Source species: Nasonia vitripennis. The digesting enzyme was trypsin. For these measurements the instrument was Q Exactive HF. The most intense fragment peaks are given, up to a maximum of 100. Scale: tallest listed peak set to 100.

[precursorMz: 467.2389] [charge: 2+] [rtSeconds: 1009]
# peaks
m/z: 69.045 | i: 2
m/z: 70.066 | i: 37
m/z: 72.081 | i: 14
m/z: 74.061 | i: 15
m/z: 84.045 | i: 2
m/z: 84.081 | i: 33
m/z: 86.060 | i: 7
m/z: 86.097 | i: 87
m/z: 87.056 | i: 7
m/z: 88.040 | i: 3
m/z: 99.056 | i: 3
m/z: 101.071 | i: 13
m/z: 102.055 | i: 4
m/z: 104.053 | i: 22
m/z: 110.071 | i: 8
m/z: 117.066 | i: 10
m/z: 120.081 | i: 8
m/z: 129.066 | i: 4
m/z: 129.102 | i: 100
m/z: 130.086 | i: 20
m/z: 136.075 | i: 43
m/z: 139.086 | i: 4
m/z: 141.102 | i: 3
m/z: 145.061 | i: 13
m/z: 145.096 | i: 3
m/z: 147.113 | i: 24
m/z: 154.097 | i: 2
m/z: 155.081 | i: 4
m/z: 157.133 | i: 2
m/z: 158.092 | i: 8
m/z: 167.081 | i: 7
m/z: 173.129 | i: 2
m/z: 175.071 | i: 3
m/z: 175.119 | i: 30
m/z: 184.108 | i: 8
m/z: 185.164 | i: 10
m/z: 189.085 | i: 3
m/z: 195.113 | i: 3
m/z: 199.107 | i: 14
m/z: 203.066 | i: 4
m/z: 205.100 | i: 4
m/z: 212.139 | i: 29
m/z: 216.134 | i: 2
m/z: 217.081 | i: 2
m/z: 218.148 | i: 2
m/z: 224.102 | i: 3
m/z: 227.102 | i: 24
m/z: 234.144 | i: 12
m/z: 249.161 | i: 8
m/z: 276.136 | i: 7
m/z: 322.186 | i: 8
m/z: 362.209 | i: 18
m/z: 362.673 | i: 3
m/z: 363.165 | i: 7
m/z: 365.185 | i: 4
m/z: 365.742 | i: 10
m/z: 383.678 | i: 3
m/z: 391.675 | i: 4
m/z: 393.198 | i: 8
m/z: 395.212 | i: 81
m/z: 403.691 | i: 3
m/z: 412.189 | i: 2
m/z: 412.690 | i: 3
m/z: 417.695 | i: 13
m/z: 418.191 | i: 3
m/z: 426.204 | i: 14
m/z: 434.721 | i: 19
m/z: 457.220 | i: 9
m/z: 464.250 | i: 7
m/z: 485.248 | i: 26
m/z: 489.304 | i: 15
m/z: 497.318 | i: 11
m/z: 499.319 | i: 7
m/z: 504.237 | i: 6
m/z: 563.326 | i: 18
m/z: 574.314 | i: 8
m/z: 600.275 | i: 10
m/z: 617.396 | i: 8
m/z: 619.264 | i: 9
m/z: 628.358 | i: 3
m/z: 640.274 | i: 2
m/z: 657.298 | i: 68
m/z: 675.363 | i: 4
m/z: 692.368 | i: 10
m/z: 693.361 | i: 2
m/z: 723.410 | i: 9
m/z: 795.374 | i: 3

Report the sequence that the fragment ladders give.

The neutral mass of the precursor (m/z 467.2389, 2+) is 932.463 Da.

The y ladder begins at 19.018 (water plus a proton) and is read from the C-terminus:
y1 147.113: +128.095 = K
y2 218.148: +71.035 = A
y3 365.185: +147.037 = M(+15.99)
y4 464.250: +99.065 = V
y5 563.326: +99.076 = V
y6 692.368: +129.042 = E
Spacing between the final y ion and MH+: 241.10 = a stretch of undetermined residues

These steps get as far as [241.10]EVVM[+15.9949]AK, leaving the gaps open.

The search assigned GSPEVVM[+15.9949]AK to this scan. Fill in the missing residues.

Gap 241.10 -> GSP (241.106)
Its calculated mass is 932.464 Da, and the precursor gives 932.463.

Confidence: 99%
Peak annotations:
ion	m/z
y1 +K	147.11
y2 +A	218.15
y3 +M[+15.9949]	365.19
y4 +V	464.25
y5 +V	563.33
y6 +E	692.37
y7²⁺ +P	395.21
b2 +GS	145.06
y1-H2O	129.10
y1-NH3	130.09
y5-CH4SO	499.32
b3-H2O	224.10
a2	117.07
imm(P)	70.07
imm(V)	72.08
imm(E-H2O)	84.05
imm(K-NH3)	84.08
imm(E)	102.06
imm(M)	104.05